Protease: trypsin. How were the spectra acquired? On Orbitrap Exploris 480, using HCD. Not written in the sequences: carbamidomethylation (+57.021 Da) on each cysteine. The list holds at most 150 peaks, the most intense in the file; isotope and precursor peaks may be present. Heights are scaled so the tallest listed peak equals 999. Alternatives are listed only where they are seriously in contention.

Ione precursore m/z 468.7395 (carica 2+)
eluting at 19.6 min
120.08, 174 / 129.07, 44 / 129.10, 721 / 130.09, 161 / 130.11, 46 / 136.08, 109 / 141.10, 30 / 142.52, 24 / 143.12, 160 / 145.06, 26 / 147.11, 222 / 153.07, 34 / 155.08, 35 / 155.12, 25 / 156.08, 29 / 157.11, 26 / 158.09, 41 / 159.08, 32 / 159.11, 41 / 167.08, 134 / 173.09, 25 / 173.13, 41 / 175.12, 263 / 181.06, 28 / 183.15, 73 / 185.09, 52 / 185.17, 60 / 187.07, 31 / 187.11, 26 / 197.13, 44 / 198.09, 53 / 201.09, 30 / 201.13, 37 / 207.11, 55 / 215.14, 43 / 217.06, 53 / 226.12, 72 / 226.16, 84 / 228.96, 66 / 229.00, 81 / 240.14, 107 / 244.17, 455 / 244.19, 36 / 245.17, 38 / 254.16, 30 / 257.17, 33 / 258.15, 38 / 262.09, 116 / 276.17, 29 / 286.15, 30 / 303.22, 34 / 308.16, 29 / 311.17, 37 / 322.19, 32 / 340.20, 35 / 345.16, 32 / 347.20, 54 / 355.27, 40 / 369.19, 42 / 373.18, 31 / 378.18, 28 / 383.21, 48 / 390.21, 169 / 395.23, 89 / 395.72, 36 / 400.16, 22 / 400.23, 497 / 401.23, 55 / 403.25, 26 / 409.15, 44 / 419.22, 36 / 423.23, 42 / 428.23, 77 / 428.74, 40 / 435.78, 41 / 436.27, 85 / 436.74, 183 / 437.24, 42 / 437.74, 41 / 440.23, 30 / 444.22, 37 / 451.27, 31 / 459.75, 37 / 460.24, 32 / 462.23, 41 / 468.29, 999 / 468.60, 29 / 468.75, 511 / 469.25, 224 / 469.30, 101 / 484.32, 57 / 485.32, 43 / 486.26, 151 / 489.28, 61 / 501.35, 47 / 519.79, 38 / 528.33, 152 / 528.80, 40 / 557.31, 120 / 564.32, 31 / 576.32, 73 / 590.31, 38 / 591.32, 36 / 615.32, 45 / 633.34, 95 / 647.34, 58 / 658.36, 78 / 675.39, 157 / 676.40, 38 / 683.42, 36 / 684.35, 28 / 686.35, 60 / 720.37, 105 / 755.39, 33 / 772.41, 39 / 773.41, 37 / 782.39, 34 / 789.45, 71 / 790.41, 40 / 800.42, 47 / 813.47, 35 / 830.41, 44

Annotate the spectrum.
y1 at 175.12, y3 at 400.23, y4 at 528.33, y5 at 675.39, y6 at 789.45, y6^2 at 395.23, b2 at 262.09, b3 at 409.15, y1-H2O at 157.11, y1-NH3 at 158.09, y2-NH3 at 286.15, y3-NH3 at 383.21, y5-NH3 at 658.36, y6-NH3 at 772.41, b2-CH4SO at 198.09, b3-CH4SO at 345.16, precursor-CH4SO^2 at 436.74, Imm-F at 120.08, y3 iso1 at 401.23, precursor-CH4SO^2 iso1 at 437.24, y5 iso1 at 676.40, y6-NH3 iso1 at 773.41

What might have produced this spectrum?
M[Oxidation]NFKPQR
Confidence in the match: strong
Competing matches: n/a

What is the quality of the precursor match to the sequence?
The theoretical m/z is 468.7396, which gives an error of -0.3 ppm.

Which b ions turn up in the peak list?
b2 and b3.

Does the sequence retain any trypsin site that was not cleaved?
There are none.

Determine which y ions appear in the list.
y1, y3, y4, y5 and y6.